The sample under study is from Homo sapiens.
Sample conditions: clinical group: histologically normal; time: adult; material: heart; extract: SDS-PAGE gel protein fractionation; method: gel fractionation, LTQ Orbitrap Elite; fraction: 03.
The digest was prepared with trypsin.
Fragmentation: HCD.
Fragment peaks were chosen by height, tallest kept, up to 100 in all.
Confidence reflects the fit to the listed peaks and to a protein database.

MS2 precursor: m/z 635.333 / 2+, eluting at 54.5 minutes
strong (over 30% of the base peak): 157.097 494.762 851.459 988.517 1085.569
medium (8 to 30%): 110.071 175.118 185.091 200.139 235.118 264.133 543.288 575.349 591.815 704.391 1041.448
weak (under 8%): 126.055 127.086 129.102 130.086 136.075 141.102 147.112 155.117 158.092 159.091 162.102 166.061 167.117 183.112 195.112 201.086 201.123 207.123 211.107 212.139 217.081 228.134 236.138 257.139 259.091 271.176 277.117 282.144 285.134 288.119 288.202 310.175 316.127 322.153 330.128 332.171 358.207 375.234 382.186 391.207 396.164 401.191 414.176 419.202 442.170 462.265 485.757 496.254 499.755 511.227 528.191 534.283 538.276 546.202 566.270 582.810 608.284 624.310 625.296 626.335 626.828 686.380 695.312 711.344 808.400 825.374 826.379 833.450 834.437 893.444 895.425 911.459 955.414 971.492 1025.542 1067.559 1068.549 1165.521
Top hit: SPPHFELSSLR
Certainty: 0.99
Chemical formula: C57H88N16O17 | Calculated monoisotopic mass: 1268.6513 Da | Share of listed intensity explained: 82% | Cleavages seen: 10 of 10 | Protein's organism: Homo sapiens | Neutral mass: 1268.651 Da | Residues whose order the peaks leave open: none
Ions assigned: 1085.57 y9, 157.10 a2, 851.46 y7, 494.76 y8²⁺, 988.52 y8, 591.82 y10²⁺, 185.09 b2, 704.39 y6, 543.29 y9²⁺, 235.12 int. PH, 575.35 y5, 264.13 b3-H2O, 175.12 y1, 110.07 Imm-H, 207.12 int. PH-CO, 1068.55 y9-NH3, 462.27 y4, 419.20 b4, 282.14 b3, 285.13 int. HF, 183.11 int. LS-H2O, 391.21 a4, 1067.56 y9-H2O, 257.14 int. HF-CO, 534.28 y9-H2O²⁺, 195.11 int. PP, 538.28 a5, 566.27 b5, 511.23 int. PHFE, 971.49 y8-NH3, 624.31 int. PHFEL, 201.12 int. LS, 608.28 int. PPHFE, 158.09 y1-NH3, 582.81 y10-H2O²⁺, 375.23 y3, 288.20 y2, 382.19 int. PHF, 401.19 b4-H2O, 271.18 y2-NH3, 332.17 int. PPH, 485.76 y8-H2O²⁺, 833.45 y7-H2O, 834.44 y7-NH3, 358.21 y3-NH3, 686.38 y6-H2O, 396.16 int. HFE-H2O, 277.12 int. FE, 808.40 b7, 695.31 b6, 895.43 b8, 711.34 int. PHFELS, 167.12 int. PP-CO, 414.18 int. HFE